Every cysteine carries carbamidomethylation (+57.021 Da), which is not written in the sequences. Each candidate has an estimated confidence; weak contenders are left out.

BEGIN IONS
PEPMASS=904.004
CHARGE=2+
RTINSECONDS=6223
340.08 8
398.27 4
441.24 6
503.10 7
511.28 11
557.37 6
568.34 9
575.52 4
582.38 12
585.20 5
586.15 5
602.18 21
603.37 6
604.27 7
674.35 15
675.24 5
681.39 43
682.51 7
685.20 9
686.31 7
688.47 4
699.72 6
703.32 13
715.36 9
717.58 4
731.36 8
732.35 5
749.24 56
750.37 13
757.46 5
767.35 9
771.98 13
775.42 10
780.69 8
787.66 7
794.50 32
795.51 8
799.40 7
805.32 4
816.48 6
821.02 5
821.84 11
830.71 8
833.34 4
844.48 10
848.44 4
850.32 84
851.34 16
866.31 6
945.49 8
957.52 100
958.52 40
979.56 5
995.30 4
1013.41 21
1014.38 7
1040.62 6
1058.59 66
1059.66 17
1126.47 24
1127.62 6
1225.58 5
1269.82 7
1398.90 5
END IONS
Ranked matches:
1. IGIKGLVLYTPNQYVE, probability 0.99
Molecular formula: C85H135N19O24 | Monoisotopic mass: 1805.9927 Da | Explained intensity: 67% | Cleavages seen: 7 of 15 | Protein match: Hydroxymethylglutaryl-CoA synthase (hcs1, P54874) | Neutral mass: 1805.993 Da | Termini: one end was not made by the enzyme | Stretches of unproven order: I1-L6, P11-N12, Q13-V15
Explained peaks: {"749.24": "y6", "850.32": "y7", "1013.41": "y8", "1126.47": "y9", "1225.58": "y10", "582.38": "b6", "681.39": "b7", "794.50": "b8", "957.52": "b9", "1058.59": "b10", "1269.82": "b12", "830.71": "b15++", "731.36": "y6-H2O", "833.34": "y7-NH3", "995.30": "y8-H2O", "1040.62": "b10-H2O", "441.24": "a5", "682.51": "b7 isotope", "750.37": "y6 isotope", "795.51": "b8 isotope", "851.34": "y7 isotope", "958.52": "b9 isotope", "1014.38": "y8 isotope", "1059.66": "b10 isotope"}

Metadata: The sample derives from Schizosaccharomyces pombe OY26. Sample details: strain: oy26; material: whole cell lysate; extract: in-gel digest with GluC. Proteins were cut into peptides with Glu-C. Tandem mass spectra were obtained on LTQ Orbitrap Elite by means of CID fragmentation. MS2 resolution: low (0.5 m/z tolerance).